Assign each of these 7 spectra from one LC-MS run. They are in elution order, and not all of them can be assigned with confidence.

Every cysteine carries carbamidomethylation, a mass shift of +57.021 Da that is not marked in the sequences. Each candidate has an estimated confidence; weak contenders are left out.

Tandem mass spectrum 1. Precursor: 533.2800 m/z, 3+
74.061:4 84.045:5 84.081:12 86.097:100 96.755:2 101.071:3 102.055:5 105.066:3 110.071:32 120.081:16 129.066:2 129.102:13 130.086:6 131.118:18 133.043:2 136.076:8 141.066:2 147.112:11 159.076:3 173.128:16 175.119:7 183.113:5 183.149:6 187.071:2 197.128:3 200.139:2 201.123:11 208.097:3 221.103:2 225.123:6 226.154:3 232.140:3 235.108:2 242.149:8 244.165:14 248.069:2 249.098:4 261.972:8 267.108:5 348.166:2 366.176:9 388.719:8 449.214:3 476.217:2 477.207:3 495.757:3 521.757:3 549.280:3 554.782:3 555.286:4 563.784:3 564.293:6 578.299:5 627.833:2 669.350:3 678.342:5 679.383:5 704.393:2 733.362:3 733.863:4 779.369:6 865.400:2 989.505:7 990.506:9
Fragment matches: y1 +K 147.112 | y1^2 74.061 | y2 +P 244.165 | y12^2 627.833 | y13^2 +T 678.342 | y1-H2O 129.102 | y1-NH3 130.086 | y2-H2O 226.154 | y4-NH3^2 232.140 | y13-H2O^2 669.350 | y14-H2O^2 733.863 | b2-H2O 225.123 | int AVA 242.149 | imm(E-H2O) 84.045 | imm(K-NH3) 84.081 | imm(L/I) 86.097 | imm(E) 102.055 | imm(H) 110.071
Candidates:
1) IETM(+15.99)LGDTAVAVHPK 0.90
Molecular formula: C69H116N18O23S; Matched intensity: 51%; Bonds covered: 4 of 14; Source protein: valine--tRNA ligase (TRIADDRAFT_21001, B3RP34)

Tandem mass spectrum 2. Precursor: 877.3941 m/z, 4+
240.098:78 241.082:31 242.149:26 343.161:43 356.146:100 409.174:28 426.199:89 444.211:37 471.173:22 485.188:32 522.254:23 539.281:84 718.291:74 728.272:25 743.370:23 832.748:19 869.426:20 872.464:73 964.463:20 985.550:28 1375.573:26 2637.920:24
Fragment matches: y6 718.291 | b3 +DNL 343.161 | b4 +T 444.211 | b6 +LW 743.370 | b4-H2O 426.199 | b5-H2O 539.281 | int PEE 356.146 | int DPEE 471.173 | int PEEE 485.188
Candidates:
1) DNLTLWTSDLNSEDGKGESQLQEIDPEEEQS 0.60

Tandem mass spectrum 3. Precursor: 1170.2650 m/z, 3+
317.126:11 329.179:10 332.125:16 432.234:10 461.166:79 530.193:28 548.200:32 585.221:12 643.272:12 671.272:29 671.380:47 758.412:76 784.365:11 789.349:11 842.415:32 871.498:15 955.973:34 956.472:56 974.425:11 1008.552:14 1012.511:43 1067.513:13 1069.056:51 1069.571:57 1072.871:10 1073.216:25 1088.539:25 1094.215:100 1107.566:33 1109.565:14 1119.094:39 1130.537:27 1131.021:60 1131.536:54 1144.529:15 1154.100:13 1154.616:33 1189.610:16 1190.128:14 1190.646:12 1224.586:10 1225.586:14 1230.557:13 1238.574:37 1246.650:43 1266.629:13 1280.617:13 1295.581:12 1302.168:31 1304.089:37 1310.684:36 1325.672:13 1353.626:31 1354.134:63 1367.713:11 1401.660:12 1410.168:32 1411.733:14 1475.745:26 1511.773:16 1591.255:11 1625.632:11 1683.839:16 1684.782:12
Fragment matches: y7 671.380 | y8 +S 758.412 | y9 +I 871.498 | y10 +H 1008.552 | y13 +TTD 1325.672 | y15 +SV 1511.773 | y17 +GD 1683.839 | y17^2 842.415 | y19^2 +NL 955.973 | y20^2 +L 1012.511 | y21^2 +L 1069.056 | y23^2 +AV 1154.100 | y25^2 +NA 1246.650 | y26^2 +Q 1310.684 | y32^3 1094.215 | y26-NH3^2 1302.168 | b6-H2O 671.272 | int SIQ 329.179 | int PSM(+15.99) 332.125 | int PSM(+15.99)E 461.166 | int PSM(+15.99)ES 548.200 | y19^2 iso1 956.472
Candidates:
1) EVPSM(+15.99)ESIQNAAVLLNLGDSVTTDHISPAGSIAR 0.90
Molecular formula: C148H246N42O54S; Matched intensity: 46%; Bonds covered: 14 of 33; Source protein: Cytoplasmic aconitate hydratase (TRIADDRAFT_63287, B3RTH5)

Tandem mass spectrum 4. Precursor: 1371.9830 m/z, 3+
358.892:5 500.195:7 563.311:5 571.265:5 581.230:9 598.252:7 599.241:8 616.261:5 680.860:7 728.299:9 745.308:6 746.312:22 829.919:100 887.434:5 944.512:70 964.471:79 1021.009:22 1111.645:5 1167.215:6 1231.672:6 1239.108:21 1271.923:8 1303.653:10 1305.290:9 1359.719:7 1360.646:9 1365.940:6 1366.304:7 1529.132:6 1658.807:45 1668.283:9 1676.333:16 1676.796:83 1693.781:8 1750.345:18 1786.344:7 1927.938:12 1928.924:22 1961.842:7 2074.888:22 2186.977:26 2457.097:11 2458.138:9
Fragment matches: y5 563.311 | y9 944.512 | y13 1359.719 | y16 +PSD 1658.807 | y16^2 829.919 | y17^2 +D 887.434 | y19 +PG 1927.938 | y19^2 964.471 | y20^2 +L 1021.009 | y25^2 1360.646 | y30^2 1676.333 | b7 616.261 | b19 2186.977 | b7-H2O 598.252 | b7-NH3 599.241 | b8-NH3 746.312 | parent-NH3^3 1366.304 | int PSDEA 500.195
Candidates:
1) SNTGGQAFPQCVFDHWQILPGDPSDEASKPGQVVSTTR 0.90
Molecular formula: C178H269N51O60S; Matched intensity: 59%; Bonds covered: 10 of 37; Source protein: Tr-type G domain-containing protein (TRIADDRAFT_37398, B3RSP1)

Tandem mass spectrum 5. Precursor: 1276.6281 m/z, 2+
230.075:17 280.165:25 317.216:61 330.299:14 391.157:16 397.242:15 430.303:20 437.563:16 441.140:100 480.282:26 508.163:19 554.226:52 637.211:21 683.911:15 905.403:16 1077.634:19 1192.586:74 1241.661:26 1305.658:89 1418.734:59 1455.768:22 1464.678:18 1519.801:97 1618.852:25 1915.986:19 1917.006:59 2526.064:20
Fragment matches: y3 +AVK 317.216 | y4 +I 430.303 | y12 1192.586 | y13 +L 1305.658 | y14 +I 1418.734 | y15 +T 1519.801 | y16 +V 1618.852 | b4 508.163 | b5 +E 637.211 | y13-CH4SO 1241.661 | int DN 230.075 | int PSLV 397.242
Candidates:
1) YDNDEPSLVTILSAM(+15.99)GEEAAIAVK 0.90
Molecular formula: C110H178N26O41S; Matched intensity: 55%; Bonds covered: 9 of 23; Source protein: Eukaryotic translation initiation factor 5A (TRIADDRAFT_27257, B3RZU6)

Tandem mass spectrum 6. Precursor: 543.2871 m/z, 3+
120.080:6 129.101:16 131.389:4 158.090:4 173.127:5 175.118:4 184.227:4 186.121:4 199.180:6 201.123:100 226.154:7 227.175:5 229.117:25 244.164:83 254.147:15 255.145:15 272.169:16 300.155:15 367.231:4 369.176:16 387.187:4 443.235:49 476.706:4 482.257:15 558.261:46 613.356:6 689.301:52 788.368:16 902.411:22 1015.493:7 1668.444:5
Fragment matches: y1 +R 175.118 | y2 +P 272.169 | y4 +GN 443.235 | y5 +D 558.261 | y6 +M 689.301 | y7 +V 788.368 | y8 +N 902.411 | y9 +L 1015.493 | b2 +DL 229.117 | b3 +A 300.155 | b4 +S 387.187 | b6 +II 613.356 | y1-NH3 158.090 | y2-NH3 255.145 | b4-H2O 369.176 | b5-H2O 482.257 | a2 201.123 | int II-CO 199.180 | int II 227.175
Candidates:
1) DLASIILNVMDGNPR 0.99
Molecular formula: C69H118N20O23S; Matched intensity: 73%; Bonds covered: 11 of 14; Source protein: Adenylate kinase 7 (TRIADDRAFT_52831, B3RKN2)

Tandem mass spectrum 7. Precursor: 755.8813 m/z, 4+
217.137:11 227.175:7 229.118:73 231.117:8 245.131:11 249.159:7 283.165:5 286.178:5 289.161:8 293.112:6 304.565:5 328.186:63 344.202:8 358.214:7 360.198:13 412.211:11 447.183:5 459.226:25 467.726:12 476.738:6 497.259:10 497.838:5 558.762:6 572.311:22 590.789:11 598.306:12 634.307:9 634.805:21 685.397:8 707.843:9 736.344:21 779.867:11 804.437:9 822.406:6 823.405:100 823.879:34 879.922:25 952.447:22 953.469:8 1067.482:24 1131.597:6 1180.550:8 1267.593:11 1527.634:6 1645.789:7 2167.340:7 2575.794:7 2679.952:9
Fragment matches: y2 +NR 289.161 | y3 +A 360.198 | y4 +H 497.259 | y5 +T 598.306 | y7 +PQ 823.405 | y7^2 412.211 | y8 +E 952.447 | y8^2 476.738 | y9 +D 1067.482 | y10^2 +L 590.789 | y11 +S 1267.593 | y11^2 634.307 | y12^2 +F 707.843 | y13^2 +G 736.344 | y14^2 +S 779.867 | y16^2 +LS 879.922 | b2 +DL 229.118 | b3 +V 328.186 | b4 +M 459.226 | b5 +L 572.311 | b6 +L 685.397 | y8-H2O^2 467.726 | int ML-CO 217.137 | int LL 227.175 | int VM 231.117 | int ML 245.131 | int TAL 286.178 | int YE 293.112 | int LVM 344.202 | int MLL 358.214
Candidates:
1) DLVMLLYETALLSSGFSLDEPQTHANR 0.99
Molecular formula: C133H210N34O44S; Matched intensity: 78%; Bonds covered: 18 of 26; Source protein: Hsp90 (TRIADDRAFT_57068, B3S0J1)

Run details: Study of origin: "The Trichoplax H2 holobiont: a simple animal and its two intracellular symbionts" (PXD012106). Material from Trichoplax sp. H2 was analysed. Experimental condition: material: whole animals. Protein cleavage by trypsin. Instrument: Q Exactive; fragmentation: HCD.